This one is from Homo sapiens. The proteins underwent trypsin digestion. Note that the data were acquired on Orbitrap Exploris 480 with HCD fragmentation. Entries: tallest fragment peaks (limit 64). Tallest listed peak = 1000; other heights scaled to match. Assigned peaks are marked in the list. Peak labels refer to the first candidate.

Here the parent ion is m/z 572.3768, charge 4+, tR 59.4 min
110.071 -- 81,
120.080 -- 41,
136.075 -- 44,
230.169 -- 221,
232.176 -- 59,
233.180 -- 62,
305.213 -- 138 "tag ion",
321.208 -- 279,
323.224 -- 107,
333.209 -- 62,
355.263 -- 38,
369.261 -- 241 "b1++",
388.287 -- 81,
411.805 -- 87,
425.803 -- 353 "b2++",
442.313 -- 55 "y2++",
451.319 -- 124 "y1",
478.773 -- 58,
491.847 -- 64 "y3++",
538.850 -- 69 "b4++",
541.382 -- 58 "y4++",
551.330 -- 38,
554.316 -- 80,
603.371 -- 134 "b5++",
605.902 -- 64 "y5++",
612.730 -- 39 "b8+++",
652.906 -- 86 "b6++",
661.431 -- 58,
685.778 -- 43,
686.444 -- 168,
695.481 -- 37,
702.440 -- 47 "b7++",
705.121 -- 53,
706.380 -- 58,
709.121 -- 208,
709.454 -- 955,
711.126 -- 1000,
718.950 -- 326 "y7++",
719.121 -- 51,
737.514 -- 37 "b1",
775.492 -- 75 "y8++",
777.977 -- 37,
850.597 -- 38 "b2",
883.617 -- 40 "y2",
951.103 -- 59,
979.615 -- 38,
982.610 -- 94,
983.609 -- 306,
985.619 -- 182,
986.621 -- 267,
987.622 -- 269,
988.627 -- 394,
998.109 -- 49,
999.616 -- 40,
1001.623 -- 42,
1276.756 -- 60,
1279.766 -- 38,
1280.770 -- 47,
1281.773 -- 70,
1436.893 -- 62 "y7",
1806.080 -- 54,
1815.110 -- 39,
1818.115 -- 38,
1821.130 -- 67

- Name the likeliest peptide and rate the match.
  (+304.21)-K(+304.21)LPEEVVK(+304.21)K(+304.21)
ID confidence: 99%
Other contenders: nothing close

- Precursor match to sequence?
  Error in ppm: -2.1 (calculated m/z 572.3780).

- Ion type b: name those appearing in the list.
  b1, b2, b4, b5, b6, b7 and b8.

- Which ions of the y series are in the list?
  y1, y2, y3, y4, y5, y7 and y8.

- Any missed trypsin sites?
  missed=2; after K1 and K8.